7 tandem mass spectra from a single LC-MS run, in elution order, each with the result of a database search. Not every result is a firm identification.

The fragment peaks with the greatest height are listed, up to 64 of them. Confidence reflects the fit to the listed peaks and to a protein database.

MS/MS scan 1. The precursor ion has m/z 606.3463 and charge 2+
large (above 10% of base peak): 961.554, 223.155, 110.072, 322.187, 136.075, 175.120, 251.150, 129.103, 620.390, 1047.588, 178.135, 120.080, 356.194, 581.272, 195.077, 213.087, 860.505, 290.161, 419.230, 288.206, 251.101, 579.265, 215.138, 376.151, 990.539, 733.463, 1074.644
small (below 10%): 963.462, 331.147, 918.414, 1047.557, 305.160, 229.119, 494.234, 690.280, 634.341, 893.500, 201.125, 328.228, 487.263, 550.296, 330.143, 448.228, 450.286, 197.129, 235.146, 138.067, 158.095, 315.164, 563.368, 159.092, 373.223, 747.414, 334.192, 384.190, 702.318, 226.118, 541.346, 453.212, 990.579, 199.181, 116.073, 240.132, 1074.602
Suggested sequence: HITLIFNPTR, probability 99%
Peak identities:
- imm(H), 110.072
- imm(F), 120.080
- y1-NH3, 158.095
- y1, 175.120
- a2, 223.155
- b2, 251.150
- int. ITL, 328.228
- b3-H2O, 334.192
- y3-NH3, 356.194
- y3, 373.223
- y4, 487.263
- y5, 634.341
- y6, 747.414
- y7, 860.505
- y8, 961.554
- y9, 1074.644

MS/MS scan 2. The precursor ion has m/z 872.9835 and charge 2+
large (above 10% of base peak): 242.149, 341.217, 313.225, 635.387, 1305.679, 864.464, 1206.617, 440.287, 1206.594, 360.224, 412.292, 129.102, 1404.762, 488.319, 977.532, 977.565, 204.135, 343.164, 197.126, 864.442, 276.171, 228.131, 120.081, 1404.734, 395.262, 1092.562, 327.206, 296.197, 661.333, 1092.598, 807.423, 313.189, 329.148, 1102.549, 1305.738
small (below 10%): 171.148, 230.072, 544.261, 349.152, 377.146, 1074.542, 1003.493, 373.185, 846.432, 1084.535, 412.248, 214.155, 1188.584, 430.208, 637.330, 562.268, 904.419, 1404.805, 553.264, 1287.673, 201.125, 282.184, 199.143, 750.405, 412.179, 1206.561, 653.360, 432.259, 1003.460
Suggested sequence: GALVVVNDLGGDFKGVGK, probability 99%
Peak identities:
- imm(F), 120.081
- y1-H2O, 129.102
- int. VV-CO, 171.148
- int. VV, 199.143
- y2, 204.135
- a3, 214.155
- b3, 242.149
- int. FK, 276.171
- int. VVN, 313.189
- a4, 313.225
- int. VND, 329.148
- b4, 341.217
- y4, 360.224
- int. GGDF, 377.146
- a5, 412.292
- int. FKGV, 432.259
- b5, 440.287
- y5, 488.319
- y6, 635.387
- y7, 750.405
- y8, 807.423
- y9-H2O, 846.432
- y9, 864.464
- y10, 977.532
- y11-H2O, 1074.542
- y11, 1092.562
- y12-H2O, 1188.584
- y12, 1206.617
- y13-H2O, 1287.673
- y13, 1305.679
- y14, 1404.734

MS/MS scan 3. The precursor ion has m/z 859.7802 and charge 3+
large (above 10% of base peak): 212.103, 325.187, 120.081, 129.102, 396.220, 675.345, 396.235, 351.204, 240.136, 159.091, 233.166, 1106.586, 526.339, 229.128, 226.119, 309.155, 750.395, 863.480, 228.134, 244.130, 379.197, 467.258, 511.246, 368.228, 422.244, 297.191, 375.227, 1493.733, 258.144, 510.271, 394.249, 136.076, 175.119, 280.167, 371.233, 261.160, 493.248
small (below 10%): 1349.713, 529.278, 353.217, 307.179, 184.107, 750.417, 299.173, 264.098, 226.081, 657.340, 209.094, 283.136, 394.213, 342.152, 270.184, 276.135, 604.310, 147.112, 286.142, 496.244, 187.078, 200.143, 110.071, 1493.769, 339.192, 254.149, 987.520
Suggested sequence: EKLTAASVGVQGSGWGWLGFNKER, probability 90%
Peak identities:
- imm(F), 120.081
- imm(W), 159.091
- y1, 175.119
- int. TAA-H2O, 226.119
- b4-NH3++, 228.134
- b2-H2O, 240.136
- int. TAA, 244.130
- b2, 258.144
- b6-NH3++, 299.173
- b7++, 351.204
- b3-H2O, 353.217
- b3, 371.233
- y4-NH3, 529.278
- y11++, 675.345
- y6, 750.395
- y7, 863.480
- y9, 1106.586
- y13, 1493.733

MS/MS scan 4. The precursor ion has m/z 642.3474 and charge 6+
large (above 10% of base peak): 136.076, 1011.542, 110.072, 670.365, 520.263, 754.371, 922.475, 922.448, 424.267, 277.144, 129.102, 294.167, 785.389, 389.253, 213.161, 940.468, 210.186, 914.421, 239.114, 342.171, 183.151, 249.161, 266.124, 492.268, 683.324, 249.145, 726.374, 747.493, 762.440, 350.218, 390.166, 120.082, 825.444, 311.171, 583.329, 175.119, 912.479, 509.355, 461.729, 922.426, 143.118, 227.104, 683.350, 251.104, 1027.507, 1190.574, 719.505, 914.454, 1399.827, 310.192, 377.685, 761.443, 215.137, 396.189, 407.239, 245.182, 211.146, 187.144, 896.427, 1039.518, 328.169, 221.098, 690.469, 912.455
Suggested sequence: QGGLGPIRIPLLSDLTHQISKDYGVYLEDSGHTLR, probability 60%
Peak identities:
- imm(H), 110.072
- imm(Y), 136.076
- y1, 175.119
- y3, 389.253
- b5-NH3, 396.189
- int. GPIR, 424.267
- y5, 583.329
- y6, 670.365
- int. PIRIPL, 690.469
- b8-H2O, 761.443
- b8-NH3, 762.440
- y7, 785.389
- y8-H2O, 896.427
- y8, 914.421
- y9, 1027.507
- y10, 1190.574
- b14-H2O, 1399.827

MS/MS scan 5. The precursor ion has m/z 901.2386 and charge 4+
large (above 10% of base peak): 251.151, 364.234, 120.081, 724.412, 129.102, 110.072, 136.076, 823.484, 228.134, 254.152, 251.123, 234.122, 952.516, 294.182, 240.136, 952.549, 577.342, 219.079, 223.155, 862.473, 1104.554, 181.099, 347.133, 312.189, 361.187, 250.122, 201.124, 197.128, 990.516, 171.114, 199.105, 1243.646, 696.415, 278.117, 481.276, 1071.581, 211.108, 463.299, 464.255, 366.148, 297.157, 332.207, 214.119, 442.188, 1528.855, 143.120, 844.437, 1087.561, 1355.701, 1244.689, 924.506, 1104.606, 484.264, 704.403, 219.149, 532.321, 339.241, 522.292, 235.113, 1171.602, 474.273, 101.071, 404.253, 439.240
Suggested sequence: LHLVNFVEPVGLNYSMFIPTLLNQGTTAQKEK, probability 90%
Peak identities:
- imm(Q), 101.071
- imm(H), 110.072
- imm(F), 120.081
- y1-H2O, 129.102
- imm(Y), 136.076
- int. GL, 171.114
- int. PV, 197.128
- int. VN, 214.119
- int. SM, 219.079
- a2, 223.155
- int. LN, 228.134
- b2, 251.151
- int. PVG, 254.152
- int. VNF, 361.187
- b3, 364.234
- int. SMF, 366.148
- y3, 404.253
- b4, 463.299
- int. LVNF, 474.273
- int. PVGLN, 481.276
- b5, 577.342
- a6, 696.415
- y6, 704.403
- b6, 724.412
- b7, 823.484
- y8-H2O, 844.437
- y8, 862.473
- b8, 952.516
- y9, 990.516
- y10, 1104.554
- y14, 1528.855

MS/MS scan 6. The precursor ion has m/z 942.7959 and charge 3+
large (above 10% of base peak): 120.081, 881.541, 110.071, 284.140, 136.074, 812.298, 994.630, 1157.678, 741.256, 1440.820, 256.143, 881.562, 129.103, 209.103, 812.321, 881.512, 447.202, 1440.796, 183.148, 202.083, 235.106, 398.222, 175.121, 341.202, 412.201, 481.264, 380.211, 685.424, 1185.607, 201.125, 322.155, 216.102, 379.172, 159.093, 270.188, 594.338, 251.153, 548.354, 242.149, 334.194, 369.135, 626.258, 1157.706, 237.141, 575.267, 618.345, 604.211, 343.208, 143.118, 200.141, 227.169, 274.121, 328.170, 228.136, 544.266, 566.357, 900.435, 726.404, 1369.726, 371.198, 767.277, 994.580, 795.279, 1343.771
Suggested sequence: AHC[+57.0215]EENAPLC[+57.0215]GFPWYLPVHFLIR, probability 99%
Peak identities:
- imm(H), 110.071
- imm(F), 120.081
- imm(Y), 136.074
- imm(W), 159.093
- y1, 175.121
- b2, 209.103
- int. PW-CO, 256.143
- int. LC[+57.0215], 274.121
- int. PW, 284.140
- y5++, 343.208
- b3, 369.135
- int. HFL, 398.222
- int. PWY, 447.202
- y4, 548.354
- int. PLC[+57.0215]GF, 575.267
- int. PVHFL, 594.338
- y5, 685.424
- b6, 741.256
- b7-NH3, 795.279
- b7, 812.298
- y7, 881.541
- y8, 994.630
- y9, 1157.678
- y10, 1343.771
- y11, 1440.820

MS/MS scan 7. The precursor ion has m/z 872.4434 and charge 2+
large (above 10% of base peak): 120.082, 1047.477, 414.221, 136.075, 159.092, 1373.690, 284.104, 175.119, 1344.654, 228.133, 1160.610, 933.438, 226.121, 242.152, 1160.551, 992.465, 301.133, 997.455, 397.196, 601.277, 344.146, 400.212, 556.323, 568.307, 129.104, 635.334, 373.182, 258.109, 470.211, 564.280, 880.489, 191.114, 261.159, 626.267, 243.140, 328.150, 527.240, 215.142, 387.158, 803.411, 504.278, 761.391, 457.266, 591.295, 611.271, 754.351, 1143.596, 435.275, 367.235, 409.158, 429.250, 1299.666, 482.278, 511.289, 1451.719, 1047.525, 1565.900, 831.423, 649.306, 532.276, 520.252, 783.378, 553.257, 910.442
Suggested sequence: AIWNVINWENVTER, probability 90%
Peak identities:
- imm(W), 159.092
- y1, 175.119
- y4, 504.278
- y7, 933.438
- y8, 1047.477
- y9, 1160.551
- y11, 1373.690

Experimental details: Digestion: trypsin. Analysis was carried out on TripleTOF 5600.